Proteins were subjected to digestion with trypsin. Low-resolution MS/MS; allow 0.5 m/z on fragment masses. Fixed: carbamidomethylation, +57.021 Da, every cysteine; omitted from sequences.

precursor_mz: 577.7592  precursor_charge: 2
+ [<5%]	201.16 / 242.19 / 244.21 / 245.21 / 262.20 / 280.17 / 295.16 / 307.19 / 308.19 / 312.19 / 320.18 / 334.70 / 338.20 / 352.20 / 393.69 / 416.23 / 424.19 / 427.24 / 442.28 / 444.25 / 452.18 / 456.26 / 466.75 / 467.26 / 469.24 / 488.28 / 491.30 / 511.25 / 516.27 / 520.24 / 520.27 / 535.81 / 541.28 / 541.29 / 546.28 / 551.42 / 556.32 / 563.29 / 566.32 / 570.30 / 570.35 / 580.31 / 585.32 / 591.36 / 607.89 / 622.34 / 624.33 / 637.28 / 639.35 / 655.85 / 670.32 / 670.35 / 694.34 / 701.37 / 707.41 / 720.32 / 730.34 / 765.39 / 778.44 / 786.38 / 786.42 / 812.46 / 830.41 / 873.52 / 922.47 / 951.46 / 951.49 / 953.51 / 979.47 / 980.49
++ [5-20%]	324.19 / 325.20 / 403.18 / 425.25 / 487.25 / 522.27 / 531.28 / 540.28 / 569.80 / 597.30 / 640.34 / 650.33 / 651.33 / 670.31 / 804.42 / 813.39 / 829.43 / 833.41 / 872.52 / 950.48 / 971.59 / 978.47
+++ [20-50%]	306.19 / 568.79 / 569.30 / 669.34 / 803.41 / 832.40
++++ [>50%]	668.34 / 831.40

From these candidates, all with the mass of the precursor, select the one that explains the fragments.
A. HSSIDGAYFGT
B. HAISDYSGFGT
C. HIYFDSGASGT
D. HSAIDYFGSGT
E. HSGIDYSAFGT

HSSIDGAYFGT, listed as A. Matched b and y ions per candidate: 12 for A, 6 for B, 3 for C, 2 for D and 5 for E.

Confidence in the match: 99%
Ion assignments: y3-H2O at 306.19 | b3 at 312.19 | y3 at 324.19 | b4 at 425.25 | y4-H2O at 469.24 | y4 at 487.25 | y4 isotope at 488.28 | b5-H2O at 522.27 | b5 at 540.28 | b5 isotope at 541.28 | parent-H2O^2+ at 568.79 | b6 at 597.30 | a7 at 640.34 | b7-H2O at 650.33 | b7-H2O isotope at 651.33 | b7 at 668.34 | b7 isotope at 669.34 | y7 at 730.34 | a8 at 803.41 | b8-H2O at 813.39 | b8 at 831.40 | b8 isotope at 832.40 | a9 at 950.48 | b9 at 978.47 | b9 isotope at 979.47